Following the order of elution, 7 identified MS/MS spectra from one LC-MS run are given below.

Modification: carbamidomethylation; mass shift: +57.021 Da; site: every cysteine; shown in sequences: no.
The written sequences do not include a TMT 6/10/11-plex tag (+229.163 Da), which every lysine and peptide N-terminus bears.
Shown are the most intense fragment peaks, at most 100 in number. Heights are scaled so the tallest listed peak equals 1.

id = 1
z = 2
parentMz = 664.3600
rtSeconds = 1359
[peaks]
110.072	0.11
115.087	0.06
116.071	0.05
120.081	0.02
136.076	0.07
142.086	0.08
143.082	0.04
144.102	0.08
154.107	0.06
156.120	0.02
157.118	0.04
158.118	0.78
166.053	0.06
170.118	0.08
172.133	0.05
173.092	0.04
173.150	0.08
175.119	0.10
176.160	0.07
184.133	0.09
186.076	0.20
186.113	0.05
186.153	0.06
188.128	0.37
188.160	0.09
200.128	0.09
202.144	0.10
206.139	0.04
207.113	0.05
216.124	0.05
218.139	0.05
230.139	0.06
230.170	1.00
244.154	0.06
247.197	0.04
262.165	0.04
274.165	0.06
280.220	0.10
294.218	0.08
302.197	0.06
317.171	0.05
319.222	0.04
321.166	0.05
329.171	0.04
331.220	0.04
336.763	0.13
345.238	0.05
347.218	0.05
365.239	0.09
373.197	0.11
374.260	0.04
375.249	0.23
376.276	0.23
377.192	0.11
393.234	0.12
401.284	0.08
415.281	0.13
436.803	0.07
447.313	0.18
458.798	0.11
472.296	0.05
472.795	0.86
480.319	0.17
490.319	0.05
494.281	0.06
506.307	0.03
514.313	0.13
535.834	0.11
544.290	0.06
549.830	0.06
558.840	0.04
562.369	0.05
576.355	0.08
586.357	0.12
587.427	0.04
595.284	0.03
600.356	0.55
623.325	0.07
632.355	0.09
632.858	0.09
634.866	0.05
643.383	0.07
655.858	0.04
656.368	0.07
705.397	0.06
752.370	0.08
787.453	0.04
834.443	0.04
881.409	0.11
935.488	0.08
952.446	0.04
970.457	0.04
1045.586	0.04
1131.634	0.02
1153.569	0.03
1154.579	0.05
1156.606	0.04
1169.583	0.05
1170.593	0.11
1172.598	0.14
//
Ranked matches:
#1 YTEEEAK, probability 90%
Annotation: y1 376.276 | y2 447.313 | y3 576.355 | y4 705.397 | y5 834.443 | y6 935.488 | b1 393.234 | b2 494.281 | b3 623.325 | b4 752.370 | b5 881.409 | b6 952.446 | a1 365.239 | Imm-Y 136.076 | intact tag 230.170

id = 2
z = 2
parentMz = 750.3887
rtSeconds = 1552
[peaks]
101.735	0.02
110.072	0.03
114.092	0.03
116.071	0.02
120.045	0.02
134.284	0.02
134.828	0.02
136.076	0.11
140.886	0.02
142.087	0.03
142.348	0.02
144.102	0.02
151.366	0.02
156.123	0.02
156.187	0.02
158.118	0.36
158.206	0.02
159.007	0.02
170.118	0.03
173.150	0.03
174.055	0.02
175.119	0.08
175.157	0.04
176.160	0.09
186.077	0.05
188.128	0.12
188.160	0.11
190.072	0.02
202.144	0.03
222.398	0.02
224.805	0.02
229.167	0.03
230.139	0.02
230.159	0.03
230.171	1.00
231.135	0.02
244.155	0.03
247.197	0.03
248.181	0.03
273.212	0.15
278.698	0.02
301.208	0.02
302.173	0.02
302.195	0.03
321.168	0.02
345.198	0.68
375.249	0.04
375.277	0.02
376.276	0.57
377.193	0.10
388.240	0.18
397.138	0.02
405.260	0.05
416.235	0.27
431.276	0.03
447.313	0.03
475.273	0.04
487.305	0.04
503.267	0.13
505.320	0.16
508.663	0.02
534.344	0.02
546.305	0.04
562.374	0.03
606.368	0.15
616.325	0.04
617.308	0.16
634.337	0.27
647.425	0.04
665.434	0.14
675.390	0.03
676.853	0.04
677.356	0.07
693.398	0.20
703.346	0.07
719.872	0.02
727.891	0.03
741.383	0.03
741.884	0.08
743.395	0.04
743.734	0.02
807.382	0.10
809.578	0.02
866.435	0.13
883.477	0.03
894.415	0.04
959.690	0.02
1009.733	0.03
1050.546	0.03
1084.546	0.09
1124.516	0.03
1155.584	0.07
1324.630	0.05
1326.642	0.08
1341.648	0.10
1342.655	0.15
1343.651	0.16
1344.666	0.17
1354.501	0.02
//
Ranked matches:
#1 DASNW[Trp->Kynurenin]STEK, probability 90%
Annotation: y1 376.276 | y2 505.320 | y3 606.368 | y4 693.398 | y5 883.477 | y7 1084.546 | y8 1155.584 | b1 345.198 | b2 416.235 | b3 503.267 | b4 617.308 | b5 807.382 | b6 894.415 | b8 1124.516 | y2-H2O 487.305 | y4-H2O 675.390 | y5-NH3 866.435 | a2 388.240 | a3 475.273 | parent-H2O²⁺ 741.383 | parent-NH3²⁺ 741.884 | intact tag 230.171

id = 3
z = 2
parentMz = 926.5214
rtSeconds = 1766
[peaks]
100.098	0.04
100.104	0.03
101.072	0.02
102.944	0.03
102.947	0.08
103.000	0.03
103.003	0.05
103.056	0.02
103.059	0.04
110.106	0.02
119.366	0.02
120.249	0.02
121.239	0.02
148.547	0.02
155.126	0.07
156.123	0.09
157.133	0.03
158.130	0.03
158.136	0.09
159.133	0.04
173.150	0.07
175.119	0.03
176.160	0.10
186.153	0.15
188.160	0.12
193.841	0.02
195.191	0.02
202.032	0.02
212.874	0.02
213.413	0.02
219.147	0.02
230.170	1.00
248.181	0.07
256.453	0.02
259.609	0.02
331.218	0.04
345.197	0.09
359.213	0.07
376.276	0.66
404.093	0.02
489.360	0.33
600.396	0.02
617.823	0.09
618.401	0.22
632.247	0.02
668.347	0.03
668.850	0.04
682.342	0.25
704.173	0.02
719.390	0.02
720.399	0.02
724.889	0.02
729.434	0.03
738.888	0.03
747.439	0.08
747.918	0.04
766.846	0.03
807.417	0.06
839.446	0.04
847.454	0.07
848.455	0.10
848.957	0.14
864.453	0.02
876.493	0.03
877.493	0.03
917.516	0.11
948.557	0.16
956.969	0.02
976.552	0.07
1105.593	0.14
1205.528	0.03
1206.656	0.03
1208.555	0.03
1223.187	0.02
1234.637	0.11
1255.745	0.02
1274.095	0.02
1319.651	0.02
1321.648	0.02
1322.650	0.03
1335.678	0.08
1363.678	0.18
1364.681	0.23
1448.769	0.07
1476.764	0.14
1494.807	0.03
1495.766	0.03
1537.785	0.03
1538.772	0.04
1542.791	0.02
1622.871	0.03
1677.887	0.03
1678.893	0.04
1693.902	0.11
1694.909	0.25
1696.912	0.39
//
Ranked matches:
#1 ED[Dehydrated]KYEEEIK, probability 85%
Annotation: y1 376.276 | y2 489.360 | y3 618.401 | y4 747.439 | y5 876.493 | b1 359.213 | b4 976.552 | b5 1105.593 | b6 1234.637 | b6²⁺ 617.823 | b7 1363.678 | b7²⁺ 682.342 | b8 1476.764 | b8²⁺ 738.888 | y3-H2O 600.396 | y4-H2O 729.434 | a1 331.218 | a4 948.557 | a7 1335.678 | a8 1448.769 | parent-H2O²⁺ 917.516 | intact tag 230.170 | y5+i 877.493 | b7+i 1364.681

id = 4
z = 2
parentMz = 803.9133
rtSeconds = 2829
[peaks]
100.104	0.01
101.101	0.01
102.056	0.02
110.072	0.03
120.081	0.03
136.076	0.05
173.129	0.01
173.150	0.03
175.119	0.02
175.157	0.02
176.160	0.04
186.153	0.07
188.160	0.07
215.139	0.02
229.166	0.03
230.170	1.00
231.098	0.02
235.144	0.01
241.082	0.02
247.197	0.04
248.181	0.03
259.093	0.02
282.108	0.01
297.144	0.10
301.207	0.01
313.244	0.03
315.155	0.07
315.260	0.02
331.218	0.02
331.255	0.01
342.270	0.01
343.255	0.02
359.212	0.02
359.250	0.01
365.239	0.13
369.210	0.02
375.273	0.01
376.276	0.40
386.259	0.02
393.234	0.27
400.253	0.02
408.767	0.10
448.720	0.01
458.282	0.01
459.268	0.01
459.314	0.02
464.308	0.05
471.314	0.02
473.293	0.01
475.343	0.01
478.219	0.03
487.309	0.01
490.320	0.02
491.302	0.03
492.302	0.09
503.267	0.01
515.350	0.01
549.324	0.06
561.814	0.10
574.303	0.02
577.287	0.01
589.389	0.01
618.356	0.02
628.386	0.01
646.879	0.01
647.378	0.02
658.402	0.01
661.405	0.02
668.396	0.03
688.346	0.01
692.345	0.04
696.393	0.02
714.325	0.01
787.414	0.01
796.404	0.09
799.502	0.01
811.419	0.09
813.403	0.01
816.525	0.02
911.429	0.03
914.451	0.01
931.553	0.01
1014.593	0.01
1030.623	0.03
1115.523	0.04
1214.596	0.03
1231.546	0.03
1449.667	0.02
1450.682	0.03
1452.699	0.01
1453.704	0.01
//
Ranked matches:
#1 YVGFDSW[Dioxidation]DK, probability 90%
Annotation: y1 376.276 | y2 491.302 | y4 796.404 | y5 911.429 | y7 1115.523 | y8 1214.596 | b1 393.234 | b2 492.302 | b3 549.324 | b4 696.393 | b5 811.419 | b8 1231.546 | y1-NH3 359.250 | y2-H2O 473.293 | y3-NH3 692.345 | a1 365.239 | a2 464.308 | a4 668.396 | Imm-F 120.081 | Imm-Y 136.076 | intact tag 230.170

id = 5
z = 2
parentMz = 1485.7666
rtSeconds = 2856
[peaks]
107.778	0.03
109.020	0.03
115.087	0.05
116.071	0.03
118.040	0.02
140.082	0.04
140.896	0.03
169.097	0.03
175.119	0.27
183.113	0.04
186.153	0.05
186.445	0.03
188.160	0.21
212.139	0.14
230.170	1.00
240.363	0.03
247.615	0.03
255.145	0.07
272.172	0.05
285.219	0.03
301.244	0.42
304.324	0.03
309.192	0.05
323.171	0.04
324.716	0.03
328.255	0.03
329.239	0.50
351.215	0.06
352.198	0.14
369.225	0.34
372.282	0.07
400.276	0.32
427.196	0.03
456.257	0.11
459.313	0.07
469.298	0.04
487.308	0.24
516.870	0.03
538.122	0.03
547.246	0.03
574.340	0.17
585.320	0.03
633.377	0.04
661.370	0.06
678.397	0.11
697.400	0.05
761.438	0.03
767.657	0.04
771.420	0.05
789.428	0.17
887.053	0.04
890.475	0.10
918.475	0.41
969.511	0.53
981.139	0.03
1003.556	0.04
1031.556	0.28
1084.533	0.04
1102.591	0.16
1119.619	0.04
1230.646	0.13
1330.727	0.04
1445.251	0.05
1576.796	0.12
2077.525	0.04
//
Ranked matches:
#1 VASSSQELAQVGPAAM[Oxidation]LN[Deamidated]GQSLQSPPR via the M+1 peak, probability 90%
Annotation: y1 175.119 | y2 272.172 | y3 369.225 | y4 456.257 | y6 697.400 | y9 969.511 | y10 1084.533 | b1 329.239 | b2 400.276 | b3 487.308 | b4 574.340 | b5 661.370 | b6 789.428 | b7 918.475 | b8 1031.556 | b9 1102.591 | b10 1230.646 | y2-NH3 255.145 | y3-H2O 351.215 | y3-NH3 352.198 | b3-H2O 469.298 | b6-H2O 771.420 | a1 301.244 | a2 372.282 | a3 459.313 | a5 633.377 | a6 761.438 | a7 890.475 | a8 1003.556 | int(PA) 169.097 | intact tag 230.170

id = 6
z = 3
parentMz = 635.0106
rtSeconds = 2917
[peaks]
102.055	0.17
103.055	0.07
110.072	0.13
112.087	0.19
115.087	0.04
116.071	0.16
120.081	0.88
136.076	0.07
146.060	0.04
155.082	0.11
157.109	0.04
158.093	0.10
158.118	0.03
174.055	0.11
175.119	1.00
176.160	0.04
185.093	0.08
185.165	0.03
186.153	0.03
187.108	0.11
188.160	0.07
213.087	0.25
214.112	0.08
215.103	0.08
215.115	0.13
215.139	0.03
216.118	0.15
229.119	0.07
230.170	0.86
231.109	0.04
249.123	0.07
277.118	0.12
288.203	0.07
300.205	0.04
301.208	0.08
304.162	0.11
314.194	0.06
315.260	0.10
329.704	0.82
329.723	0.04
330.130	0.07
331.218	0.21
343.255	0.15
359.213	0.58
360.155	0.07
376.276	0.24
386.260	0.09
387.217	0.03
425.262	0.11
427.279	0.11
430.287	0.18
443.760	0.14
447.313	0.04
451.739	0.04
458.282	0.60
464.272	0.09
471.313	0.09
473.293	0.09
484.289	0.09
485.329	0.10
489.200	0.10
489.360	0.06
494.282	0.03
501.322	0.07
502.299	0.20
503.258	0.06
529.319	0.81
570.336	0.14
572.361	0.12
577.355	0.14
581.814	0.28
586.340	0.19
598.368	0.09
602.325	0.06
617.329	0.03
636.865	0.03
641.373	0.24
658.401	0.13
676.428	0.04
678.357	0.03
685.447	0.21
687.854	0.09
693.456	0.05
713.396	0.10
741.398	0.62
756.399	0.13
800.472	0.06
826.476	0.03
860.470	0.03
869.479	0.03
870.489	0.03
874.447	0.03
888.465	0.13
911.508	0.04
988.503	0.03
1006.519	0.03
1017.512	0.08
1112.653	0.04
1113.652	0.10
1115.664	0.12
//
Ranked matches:
#1 EVAPDFELDAE[Methyl]LRR, probability 90%
Annotation: y1 175.119 | y2 331.218 | y5 658.401 | y5²⁺ 329.704 | y6²⁺ 387.217 | y7²⁺ 443.760 | y9²⁺ 581.814 | y11²⁺ 687.854 | b1 359.213 | b2 458.282 | b3 529.319 | b5 741.398 | b6 888.465 | b7 1017.512 | y1-H2O 157.109 | y1-NH3 158.093 | y2-NH3 314.194 | y3-NH3 427.279 | y4-NH3 570.336 | y5-NH3 641.373 | y6-NH3 756.399 | y7-NH3 869.479 | a2 430.287 | a3 501.322 | a6 860.470 | int(PD-CO) 185.093 | int(AE[Methyl]-CO) 187.108 | int(PD) 213.087 | int(AE[Methyl]) 215.103 | int(LD) 229.119 | int(FE-CO) 249.123 | int(FE) 277.118 | int(DAE[Methyl]) 330.130 | int(PDF) 360.155 | int(AE[Methyl]LR) 484.289 | int(PDFE) 489.200 | Imm-E 102.055 | Imm-R-NH3 112.087 | Imm-F 120.081 | intact tag 230.170

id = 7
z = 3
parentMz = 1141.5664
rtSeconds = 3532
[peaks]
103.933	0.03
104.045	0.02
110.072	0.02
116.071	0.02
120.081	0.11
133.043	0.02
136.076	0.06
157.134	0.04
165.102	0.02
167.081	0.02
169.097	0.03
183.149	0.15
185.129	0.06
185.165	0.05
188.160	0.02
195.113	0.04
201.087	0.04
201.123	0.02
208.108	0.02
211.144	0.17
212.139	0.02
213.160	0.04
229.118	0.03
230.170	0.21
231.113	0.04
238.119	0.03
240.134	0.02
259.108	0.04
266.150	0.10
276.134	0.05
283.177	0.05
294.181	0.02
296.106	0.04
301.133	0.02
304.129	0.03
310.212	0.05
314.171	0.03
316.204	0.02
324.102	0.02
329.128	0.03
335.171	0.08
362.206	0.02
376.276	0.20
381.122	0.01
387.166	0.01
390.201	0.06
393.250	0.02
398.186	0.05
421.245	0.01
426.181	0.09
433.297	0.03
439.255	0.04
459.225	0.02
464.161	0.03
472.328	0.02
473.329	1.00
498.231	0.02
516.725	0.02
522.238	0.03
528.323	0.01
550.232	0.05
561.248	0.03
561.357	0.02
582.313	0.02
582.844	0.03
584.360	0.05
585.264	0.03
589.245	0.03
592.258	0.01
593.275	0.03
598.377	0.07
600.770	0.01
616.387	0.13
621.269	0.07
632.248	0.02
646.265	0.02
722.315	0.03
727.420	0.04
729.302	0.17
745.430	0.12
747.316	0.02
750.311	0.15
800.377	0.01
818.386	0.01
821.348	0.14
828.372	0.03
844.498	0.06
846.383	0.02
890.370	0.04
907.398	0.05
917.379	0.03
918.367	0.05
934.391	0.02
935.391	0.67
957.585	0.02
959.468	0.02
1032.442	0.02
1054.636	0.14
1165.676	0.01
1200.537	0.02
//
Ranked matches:
#1 CCAEANPPACYGTVLAEFQPLVEE[Methyl]PK, probability 90%
Annotation: y1 376.276 | y2 473.329 | y3 616.387 | y4 745.430 | y5 844.498 | y6 957.585 | y7 1054.636 | b1 390.201 | b2 550.232 | b3 621.269 | b4 750.311 | b5 821.348 | b6 935.391 | b7 1032.442 | b9 1200.537 | y3-H2O 598.377 | y4-H2O 727.420 | y8-NH3 1165.676 | y8-H2O²⁺ 582.844 | b6-H2O 917.379 | b6-NH3 918.367 | a1 362.206 | a2 522.238 | a3 593.275 | a4 722.315 | a6 907.398 | int(LA-CO) 157.134 | int(PA) 169.097 | int(PL-CO) 183.149 | int(LA) 185.129 | int(VL-CO) 185.165 | int(PP) 195.113 | int(AE) 201.087 | int(TV) 201.123 | int(PL) 211.144 | int(VL) 213.160 | int(VE) 229.118 | int(PPA) 266.150 | int(FQ) 276.134 | int(CY-CO) 296.106 | int(PLV) 310.212 | int(LAE) 314.171 | int(CY) 324.102 | int(PAC) 329.128 | int(CYG) 381.122 | int(PPAC) 426.181 | int(PLVE) 439.255 | int(PLVEE[Methyl]) 582.313 | int(PPACY) 589.245 | int(PPACYG) 646.265 | Imm-F 120.081 | Imm-C(cam) 133.043 | Imm-Y 136.076 | intact tag 230.170

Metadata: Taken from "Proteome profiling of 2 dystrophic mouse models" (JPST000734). The sample derives from Mus musculus. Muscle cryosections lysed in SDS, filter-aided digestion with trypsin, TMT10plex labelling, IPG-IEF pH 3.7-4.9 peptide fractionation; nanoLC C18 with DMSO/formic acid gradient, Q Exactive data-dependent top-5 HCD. Recorded for this sample: strain: C57BL/6 background; material: tibialis anterior muscle; health: mixed: healthy and Duchenne muscular dystrophy models; time: 80 weeks of age; multiplexed genotypes: wild type, mdx, mdx52 (3 mice each); fraction: IEF fraction 35. Proteins were proteolysed with trypsin. Instrument and fragmentation method: Q Exactive, HCD.